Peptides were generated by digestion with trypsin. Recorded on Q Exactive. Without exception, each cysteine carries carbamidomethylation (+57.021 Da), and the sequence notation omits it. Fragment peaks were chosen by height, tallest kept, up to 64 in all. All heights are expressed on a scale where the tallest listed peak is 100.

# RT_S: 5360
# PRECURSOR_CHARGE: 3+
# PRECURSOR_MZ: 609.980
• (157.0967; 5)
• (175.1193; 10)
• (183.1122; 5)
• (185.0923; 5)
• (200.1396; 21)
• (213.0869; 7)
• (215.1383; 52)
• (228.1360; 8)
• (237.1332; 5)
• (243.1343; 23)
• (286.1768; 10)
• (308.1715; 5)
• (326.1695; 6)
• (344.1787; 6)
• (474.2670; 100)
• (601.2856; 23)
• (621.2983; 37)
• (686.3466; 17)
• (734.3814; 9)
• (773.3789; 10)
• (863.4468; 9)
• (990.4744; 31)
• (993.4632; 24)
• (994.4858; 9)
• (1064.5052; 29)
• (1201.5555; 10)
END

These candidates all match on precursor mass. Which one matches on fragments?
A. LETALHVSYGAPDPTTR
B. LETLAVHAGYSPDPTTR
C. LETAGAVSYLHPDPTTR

Best fit: B

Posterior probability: 0.99
Ion assignments: 474.27 -> y_4 | 215.14 -> a_2 | 1064.51 -> y_10 | 993.46 -> y_9 | 243.13 -> b_2 | 601.29 -> y_11^2 | 686.35 -> y_6 | 1201.56 -> y_11 | 286.18 -> int(TLA) | 175.12 -> y_1 | 773.38 -> y_7 | 213.09 -> int(PD) | 326.17 -> b_3-18 | 344.18 -> b_3 | 308.17 -> int(AVH) | 237.13 -> int(VH) | 157.10 -> int(SP-28) | 185.09 -> int(SP)